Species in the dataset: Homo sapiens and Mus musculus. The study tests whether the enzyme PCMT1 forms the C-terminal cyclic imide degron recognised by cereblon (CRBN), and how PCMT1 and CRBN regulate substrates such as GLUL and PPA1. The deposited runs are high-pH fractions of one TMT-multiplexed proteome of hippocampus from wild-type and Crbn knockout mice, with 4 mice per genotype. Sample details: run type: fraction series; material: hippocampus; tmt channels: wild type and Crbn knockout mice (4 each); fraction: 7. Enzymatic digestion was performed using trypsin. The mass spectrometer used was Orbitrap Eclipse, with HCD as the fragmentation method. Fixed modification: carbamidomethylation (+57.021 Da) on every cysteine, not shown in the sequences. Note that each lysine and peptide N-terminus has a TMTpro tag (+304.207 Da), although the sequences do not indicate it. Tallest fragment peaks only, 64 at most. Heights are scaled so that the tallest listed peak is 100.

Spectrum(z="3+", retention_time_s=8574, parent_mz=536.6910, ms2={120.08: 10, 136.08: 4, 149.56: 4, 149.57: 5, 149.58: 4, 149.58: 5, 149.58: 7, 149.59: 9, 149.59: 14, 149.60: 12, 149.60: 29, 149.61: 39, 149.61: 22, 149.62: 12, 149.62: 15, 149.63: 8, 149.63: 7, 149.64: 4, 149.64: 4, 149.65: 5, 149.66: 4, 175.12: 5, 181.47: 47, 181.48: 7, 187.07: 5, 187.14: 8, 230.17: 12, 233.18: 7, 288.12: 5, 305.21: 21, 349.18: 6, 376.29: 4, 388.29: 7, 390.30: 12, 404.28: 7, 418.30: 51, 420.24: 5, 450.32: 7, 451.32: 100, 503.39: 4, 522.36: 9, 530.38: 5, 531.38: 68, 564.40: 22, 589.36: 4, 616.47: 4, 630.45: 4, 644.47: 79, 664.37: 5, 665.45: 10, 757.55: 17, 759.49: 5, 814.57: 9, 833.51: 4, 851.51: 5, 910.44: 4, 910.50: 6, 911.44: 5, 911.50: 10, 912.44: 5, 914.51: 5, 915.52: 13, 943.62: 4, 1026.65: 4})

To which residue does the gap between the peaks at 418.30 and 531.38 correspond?
gap=113.08; residue=leucine or isoleucine (L/I); residue mass=113.08

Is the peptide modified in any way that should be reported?
No, none.

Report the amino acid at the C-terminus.
Lysine (K).

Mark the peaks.
| m/z | ion |
|---|---|
| 451.32 | y1 |
| 644.47 | b3 |
| 531.38 | b2 |
| 418.30 | b1 |
| 564.40 | y2 |
| 305.21 | intact tag |
| 757.55 | b4 |
| 390.30 | a1 |
| 665.45 | y3 |
| 814.57 | b5 |
| 288.12 | internal-GET |
| 851.51 | y5 |
| 187.07 | internal-GE |
| 1026.65 | b7-H2O |
| 943.62 | b6 |
| 503.39 | a2 |
| 833.51 | y5-H2O |
| 616.47 | a3 |

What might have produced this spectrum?
LILIGETIK (confident)

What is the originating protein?
Prostaglandin G/H synthase 1 (PTGS1, P23219, Homo sapiens), residues 333 to 341 (shared; other genes: 3).

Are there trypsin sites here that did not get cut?
It has none.